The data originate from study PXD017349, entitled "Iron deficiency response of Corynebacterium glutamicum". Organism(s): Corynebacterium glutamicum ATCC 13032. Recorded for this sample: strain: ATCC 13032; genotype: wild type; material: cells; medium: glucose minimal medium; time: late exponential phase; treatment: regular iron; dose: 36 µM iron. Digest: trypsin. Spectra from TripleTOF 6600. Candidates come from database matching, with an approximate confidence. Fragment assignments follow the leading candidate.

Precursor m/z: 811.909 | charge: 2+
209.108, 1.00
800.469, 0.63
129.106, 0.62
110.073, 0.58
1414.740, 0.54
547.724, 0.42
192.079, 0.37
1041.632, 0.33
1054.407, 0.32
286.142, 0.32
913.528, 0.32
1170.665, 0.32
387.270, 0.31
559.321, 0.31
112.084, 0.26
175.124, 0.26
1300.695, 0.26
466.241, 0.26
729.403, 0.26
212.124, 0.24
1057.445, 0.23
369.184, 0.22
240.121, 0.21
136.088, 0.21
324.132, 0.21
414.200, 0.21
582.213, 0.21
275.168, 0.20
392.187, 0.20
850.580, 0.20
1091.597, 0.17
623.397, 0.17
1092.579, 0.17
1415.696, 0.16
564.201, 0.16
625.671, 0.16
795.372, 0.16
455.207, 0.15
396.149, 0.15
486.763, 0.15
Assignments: 387.270 is y3 | 559.321 is y5 | 800.469 is y8 | 913.528 is y9 | 1170.665 is y11 | 1414.740 is y13 | 324.132 is b3 | 582.213 is b5 | 564.201 is b5-H2O | 286.142 is int. IGD | 110.073 is immonium H
Rank 1: AHDEEQIAGIGDLVR
Match confidence: 0.99
Modified residues: none
Calculated monoisotopic mass: 1621.8060 Da
Cleavages seen: 8 of 14
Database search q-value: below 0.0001
Protein match: Small ribosomal subunit protein uS17 (rpsQ, Q8NSZ7)
Protein positions: 55-69
Species: Corynebacterium glutamicum
Neutral mass: 1621.803 Da
Order taken from the database: A1-H2, A8-I10, G11-D12, L13-R15